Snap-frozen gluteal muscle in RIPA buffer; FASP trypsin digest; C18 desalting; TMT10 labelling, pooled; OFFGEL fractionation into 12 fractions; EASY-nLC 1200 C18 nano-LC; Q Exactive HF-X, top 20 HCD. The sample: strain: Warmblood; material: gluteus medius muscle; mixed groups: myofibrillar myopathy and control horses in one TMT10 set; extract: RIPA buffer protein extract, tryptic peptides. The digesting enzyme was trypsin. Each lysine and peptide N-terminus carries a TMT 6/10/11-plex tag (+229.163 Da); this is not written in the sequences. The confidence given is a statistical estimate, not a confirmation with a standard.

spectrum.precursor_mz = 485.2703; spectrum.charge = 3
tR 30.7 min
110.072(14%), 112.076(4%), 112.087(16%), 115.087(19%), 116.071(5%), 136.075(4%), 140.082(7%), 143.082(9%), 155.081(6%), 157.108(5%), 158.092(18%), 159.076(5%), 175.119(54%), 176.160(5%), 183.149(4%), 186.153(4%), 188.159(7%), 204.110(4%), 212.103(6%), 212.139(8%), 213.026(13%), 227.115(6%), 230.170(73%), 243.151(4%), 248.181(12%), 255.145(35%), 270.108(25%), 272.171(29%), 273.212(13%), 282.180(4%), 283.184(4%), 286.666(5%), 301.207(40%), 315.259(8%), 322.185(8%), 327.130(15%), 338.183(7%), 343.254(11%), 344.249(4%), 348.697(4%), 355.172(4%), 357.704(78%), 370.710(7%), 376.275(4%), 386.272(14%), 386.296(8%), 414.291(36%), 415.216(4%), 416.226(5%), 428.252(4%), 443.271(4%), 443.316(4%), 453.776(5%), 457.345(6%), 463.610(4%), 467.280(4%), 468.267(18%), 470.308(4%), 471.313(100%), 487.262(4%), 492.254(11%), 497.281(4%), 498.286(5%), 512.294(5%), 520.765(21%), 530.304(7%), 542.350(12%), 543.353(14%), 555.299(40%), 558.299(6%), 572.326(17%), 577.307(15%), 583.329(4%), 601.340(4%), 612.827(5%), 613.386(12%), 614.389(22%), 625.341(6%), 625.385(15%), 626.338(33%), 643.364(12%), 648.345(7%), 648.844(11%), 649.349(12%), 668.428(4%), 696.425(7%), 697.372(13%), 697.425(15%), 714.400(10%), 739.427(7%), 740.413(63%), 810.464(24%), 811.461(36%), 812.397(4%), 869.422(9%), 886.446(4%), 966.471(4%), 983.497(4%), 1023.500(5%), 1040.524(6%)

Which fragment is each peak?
{"175.119": "y(1) +R", "272.171": "y(2) +P", "243.151": "y(4)(2+) +GR", "572.326": "y(5) +S", "286.666": "y(5)(2+)", "643.364": "y(6) +A", "322.185": "y(6)(2+)", "714.400": "y(7) +A", "357.704": "y(7)(2+)", "415.216": "y(8)(2+) +D", "886.446": "y(9) +G", "983.497": "y(10) +P", "492.254": "y(10)(2+)", "1040.524": "y(11) +G", "520.765": "y(11)(2+)", "577.307": "y(12)(2+) +L", "301.207": "b(1) +A", "414.291": "b(2) +L", "471.313": "b(3) +G", "625.385": "b(5) +PG", "740.413": "b(6) +D", "157.108": "y(1)-18", "158.092": "y(1)-17", "255.145": "y(2)-17", "467.280": "y(4)-18", "468.267": "y(4)-17", "555.299": "y(5)-17", "626.338": "y(6)-17", "697.372": "y(7)-17", "348.697": "y(7)-18(2+)", "812.397": "y(8)-17", "869.422": "y(9)-17", "966.471": "y(10)-17", "1023.500": "y(11)-17", "273.212": "a(1)", "386.296": "a(2)", "443.316": "a(3)", "115.087": "internal-AA-28", "143.082": "internal-AA", "155.081": "internal-GP", "159.076": "internal-AS", "212.103": "internal-GPG", "270.108": "internal-PGD", "327.130": "internal-GPGD", "112.087": "immonium R-17", "230.170": "tag ion"}

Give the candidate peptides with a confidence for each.
#1 ALGPGDAASGRPR	secure

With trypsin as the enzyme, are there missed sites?
None present.

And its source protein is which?
Proline rich basic protein 1 (PROB1, F6PI64), residues 607 to 619.

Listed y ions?
y1, y2, y4, y5, y6, y7, y8, y9, y10, y11 and y12.

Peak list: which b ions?
b1, b2, b3, b5 and b6.